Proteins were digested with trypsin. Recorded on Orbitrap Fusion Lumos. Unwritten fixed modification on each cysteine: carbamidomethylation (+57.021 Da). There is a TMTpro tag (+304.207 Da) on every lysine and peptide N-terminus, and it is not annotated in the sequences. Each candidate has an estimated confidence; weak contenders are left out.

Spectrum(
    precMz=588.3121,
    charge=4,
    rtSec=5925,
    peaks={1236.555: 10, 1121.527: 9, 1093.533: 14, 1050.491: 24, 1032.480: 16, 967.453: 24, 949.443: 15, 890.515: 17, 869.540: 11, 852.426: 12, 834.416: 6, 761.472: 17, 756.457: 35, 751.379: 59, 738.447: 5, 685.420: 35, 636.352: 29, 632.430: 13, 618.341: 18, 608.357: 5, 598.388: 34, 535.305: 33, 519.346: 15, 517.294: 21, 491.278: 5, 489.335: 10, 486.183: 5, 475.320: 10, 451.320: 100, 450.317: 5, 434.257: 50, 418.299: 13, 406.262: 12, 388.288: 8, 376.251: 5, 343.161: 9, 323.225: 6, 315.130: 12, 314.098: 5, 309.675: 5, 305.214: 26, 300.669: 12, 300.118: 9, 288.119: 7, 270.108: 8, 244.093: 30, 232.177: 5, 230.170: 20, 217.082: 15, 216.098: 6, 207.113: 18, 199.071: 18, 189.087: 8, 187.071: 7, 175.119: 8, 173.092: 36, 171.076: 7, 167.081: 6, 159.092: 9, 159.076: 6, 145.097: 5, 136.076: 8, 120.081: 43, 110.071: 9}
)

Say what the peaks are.
y1+ 451.32, y2+ 598.39, y3+ 685.42, y4+ 756.46, y5+ 869.54, b1+ 434.26, b2+ 535.31, b3+ 636.35, b4+ 751.38, b5+ 852.43, b6+ 967.45, y4-H2O+ 738.45, b2-H2O+ 517.29, b3-H2O+ 618.34, b5-H2O+ 834.42, b6-H2O+ 949.44, b7-H2O+ 1050.49, b8-H2O+ 1121.53, b9-H2O+ 1236.56, a1+ 406.26, a3+ 608.36, int(TA-CO) 145.10, int(AS) 159.08, int(TA) 173.09, int(AD) 187.07, int(TD-CO) 189.09, int(TD-H2O) 199.07, int(DQ-CO) 216.10, int(TD) 217.08, int(DQ) 244.09, int(DTA-H2O) 270.11, int(DTA) 288.12, int(ADQ) 315.13, int(DQV) 343.16, immonium F 120.08, tag ion 305.21

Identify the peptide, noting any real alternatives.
{"ETTDTDTADQVIASFK": "confident"}

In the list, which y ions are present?
y1, y2, y3, y4 and y5.

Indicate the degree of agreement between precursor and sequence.
Computed m/z 588.3122, giving -0.2 ppm error.

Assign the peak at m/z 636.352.
m/z 636.352 = b3+; the first 3 residues (ETT), charge 1+.